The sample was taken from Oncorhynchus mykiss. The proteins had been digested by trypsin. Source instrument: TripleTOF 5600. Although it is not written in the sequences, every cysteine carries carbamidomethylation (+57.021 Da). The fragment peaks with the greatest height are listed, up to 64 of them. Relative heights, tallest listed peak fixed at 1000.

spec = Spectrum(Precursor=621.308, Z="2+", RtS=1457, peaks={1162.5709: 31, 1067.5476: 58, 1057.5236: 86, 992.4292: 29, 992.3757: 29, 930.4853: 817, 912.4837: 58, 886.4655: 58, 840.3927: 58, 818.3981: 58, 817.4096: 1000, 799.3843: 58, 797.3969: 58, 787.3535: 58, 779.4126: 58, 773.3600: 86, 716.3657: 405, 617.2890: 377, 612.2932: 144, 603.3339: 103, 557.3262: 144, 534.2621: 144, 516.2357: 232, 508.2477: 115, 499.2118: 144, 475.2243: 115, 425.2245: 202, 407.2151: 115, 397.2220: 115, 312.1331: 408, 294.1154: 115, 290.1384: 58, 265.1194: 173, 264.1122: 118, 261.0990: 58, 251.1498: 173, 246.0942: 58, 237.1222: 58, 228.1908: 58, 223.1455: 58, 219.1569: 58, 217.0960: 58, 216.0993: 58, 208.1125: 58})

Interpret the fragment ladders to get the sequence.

The precursor at m/z 621.308 with charge 2+ has a neutral mass of 1240.601 Da.

Starting from water plus a proton (19.018), the y series reads from the C-terminus:
y? 516.2357: +497.2179 = unidentified residues
y? 617.2890: +101.0533 = T
y? 716.3657: +99.0767 = V
y? 817.4096: +101.0439 = T
y? 930.4853: +113.0757 = L/I
y? 1067.5476: +137.0623 = H
Interval from the last y ion to the full peptide (MH+): 174.06 = tentatively S + S

So far the sequence reads (174.06 Da)HLTVT(497.2179 Da), with masses in place of the unread parts. Leu and Ile weigh the same, so both are written L.

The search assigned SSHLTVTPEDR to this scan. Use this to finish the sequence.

174.06 Da is SS, whose residues add up to 174.064.
497.2179 Da is PEDR, whose residues add up to 497.223.
Whole peptide: calculated 1240.605 Da, measured 1240.601.

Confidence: 99%
Fragment assignments: 251.15 [internal HL]; 294.12 [b3-H2O]; 312.13 [b3]; 499.21 [y4-NH3]; 508.25 [b5-H2O]; 516.24 [y4]; 534.26 [b10^2+]; 612.29 [p-H2O^2+]; 617.29 [y5]; 716.37 [y6]; 799.38 [y7-H2O]; 817.41 [y7]; 912.48 [y8-H2O]; 930.49 [y8]; 1067.55 [y9]